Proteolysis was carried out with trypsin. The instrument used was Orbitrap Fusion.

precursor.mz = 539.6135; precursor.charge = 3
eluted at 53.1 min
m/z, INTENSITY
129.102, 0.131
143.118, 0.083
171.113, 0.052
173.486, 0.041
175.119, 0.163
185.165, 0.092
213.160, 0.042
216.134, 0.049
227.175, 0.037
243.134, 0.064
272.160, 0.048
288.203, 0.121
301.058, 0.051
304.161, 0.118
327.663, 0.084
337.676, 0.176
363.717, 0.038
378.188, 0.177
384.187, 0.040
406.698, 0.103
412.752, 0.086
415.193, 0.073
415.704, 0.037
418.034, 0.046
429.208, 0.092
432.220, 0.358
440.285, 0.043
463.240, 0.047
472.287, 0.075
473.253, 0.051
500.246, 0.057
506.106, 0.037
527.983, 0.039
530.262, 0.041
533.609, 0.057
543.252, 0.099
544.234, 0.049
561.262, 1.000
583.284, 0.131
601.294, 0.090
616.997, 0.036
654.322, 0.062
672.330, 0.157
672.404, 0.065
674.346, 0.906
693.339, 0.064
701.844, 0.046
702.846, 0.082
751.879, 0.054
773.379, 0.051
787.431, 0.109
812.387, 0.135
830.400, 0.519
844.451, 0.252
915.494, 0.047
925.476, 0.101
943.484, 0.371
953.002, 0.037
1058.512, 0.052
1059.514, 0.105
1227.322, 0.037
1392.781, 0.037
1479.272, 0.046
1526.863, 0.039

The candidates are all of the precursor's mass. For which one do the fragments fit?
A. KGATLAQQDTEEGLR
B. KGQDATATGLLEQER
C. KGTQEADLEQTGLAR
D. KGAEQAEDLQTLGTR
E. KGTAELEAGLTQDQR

KGQDATATGLLEQER, choice B. How many b and y ions match? 2 for A, 17 for B, 2 for C, 2 for D and 1 for E.

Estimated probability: 99%
Labelled peaks: 143.118 int GL-28 | 171.113 int GL | 175.119 y1 | 227.175 int LL | 243.134 int LE | 272.160 int TGL | 304.161 y2 | 327.663 b7-18^2+ | 337.676 y5^2+ | 378.188 b8-18^2+ | 406.698 b9-18^2+ | 415.193 y3-17 | 415.704 b9^2+ | 429.208 b4 | 432.220 y3 | 463.240 b10-18^2+ | 473.253 y8^2+ | 500.246 b5 | 533.609 parent-18^3+ | 543.252 y4-18 | 544.234 y4-17 | 561.262 y4 | 583.284 b6-18 | 601.294 b6 | 654.322 b7-18 | 672.330 b7 | 674.346 y5 | 773.379 b8 | 787.431 y6 | 812.387 b9-18 | 830.400 b9 | 844.451 y7 | 915.494 a10 | 925.476 b10-18 | 943.484 b10